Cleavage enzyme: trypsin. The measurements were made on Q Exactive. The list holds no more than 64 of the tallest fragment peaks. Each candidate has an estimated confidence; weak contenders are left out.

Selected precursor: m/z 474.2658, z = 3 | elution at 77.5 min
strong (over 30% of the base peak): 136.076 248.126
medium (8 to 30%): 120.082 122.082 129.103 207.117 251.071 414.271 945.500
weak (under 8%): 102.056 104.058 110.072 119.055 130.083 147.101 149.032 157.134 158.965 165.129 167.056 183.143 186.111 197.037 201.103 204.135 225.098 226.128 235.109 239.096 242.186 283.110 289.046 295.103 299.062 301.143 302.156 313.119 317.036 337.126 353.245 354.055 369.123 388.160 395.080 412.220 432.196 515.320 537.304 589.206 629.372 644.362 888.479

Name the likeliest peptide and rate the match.
YALKGPFETPIGK (99%)

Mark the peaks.
136.076 imm. Y; 129.103 y1-H2O; 120.082 imm. F; 945.500 y9; 414.271 y4; 207.117 a2; 204.135 y2; 537.304 y10^2; 235.109 b2; 515.320 y5; 888.479 y8; 644.362 y6; 102.056 imm. E; 629.372 y12^2

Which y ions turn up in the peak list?
y2, y4, y5, y6, y8, y9, y10 and y12.

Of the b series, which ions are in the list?
b2.

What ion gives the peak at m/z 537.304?
Assignment for m/z 537.304: y10^2, i.e. the last 10 residues (KGPFETPIGK), charge 2+.